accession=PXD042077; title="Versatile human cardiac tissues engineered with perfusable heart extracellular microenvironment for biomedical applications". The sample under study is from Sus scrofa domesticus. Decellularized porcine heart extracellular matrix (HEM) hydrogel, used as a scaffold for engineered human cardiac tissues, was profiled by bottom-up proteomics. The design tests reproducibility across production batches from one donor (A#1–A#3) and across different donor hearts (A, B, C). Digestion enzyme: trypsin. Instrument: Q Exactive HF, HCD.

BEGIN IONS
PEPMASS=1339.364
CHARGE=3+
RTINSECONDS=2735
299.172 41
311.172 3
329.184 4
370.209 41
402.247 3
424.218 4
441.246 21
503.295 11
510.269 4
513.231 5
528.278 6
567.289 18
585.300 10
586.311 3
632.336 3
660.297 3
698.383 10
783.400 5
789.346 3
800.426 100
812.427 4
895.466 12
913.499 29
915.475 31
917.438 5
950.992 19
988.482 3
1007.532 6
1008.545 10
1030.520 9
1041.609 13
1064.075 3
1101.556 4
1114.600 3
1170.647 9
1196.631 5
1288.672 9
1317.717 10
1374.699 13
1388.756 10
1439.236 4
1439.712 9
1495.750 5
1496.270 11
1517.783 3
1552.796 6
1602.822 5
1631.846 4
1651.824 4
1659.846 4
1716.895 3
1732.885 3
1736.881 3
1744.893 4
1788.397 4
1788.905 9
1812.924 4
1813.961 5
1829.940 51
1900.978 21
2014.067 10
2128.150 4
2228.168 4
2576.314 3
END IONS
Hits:
  (cam)-AAVAASGLNTLLEGDGQYTLLAPTNEAFEKIPAETLNR (prob. 0.75)
Measured neutral mass: 4015.070 Da
Interpreted peaks: 800.426 is y7 | 1829.940 is y16 | 299.172 is b3 | 370.209 is b4 | 915.475 is y16^2 | 441.246 is b5 | 1900.978 is y17 | 950.992 is y17^2 | 567.289 is b7-18 | 1041.609 is y9 | 1374.699 is y25^2 | 895.466 is b10-18 | 503.295 is y4 | 2014.067 is y18 | 1317.717 is y11 | 1008.545 is b11-18 | 1388.756 is y12 | 698.383 is b8 | 585.300 is b7 | 1288.672 is y23^2 | 1170.647 is y10 | 1007.532 is y18^2 | 528.278 is b6 | 1495.750 is y27^2 | 1602.822 is y29^2 | 513.231 is internal-PTNEA | 783.400 is y7-17 | 1812.924 is y16-17 | 1744.893 is y32^2 | 510.269 is b6-18 | 812.427 is b9 | 329.184 is internal-LNT | 1631.846 is y14 | 1659.846 is y30^2 | 311.172 is internal-LNT-18 | 2576.314 is y23 | 1064.075 is y19^2 | 1114.600 is y20^2 | 660.297 is internal-PTNEAF | 632.336 is y5 | 402.247 is y3 | 1732.885 is y15 | 1517.783 is y13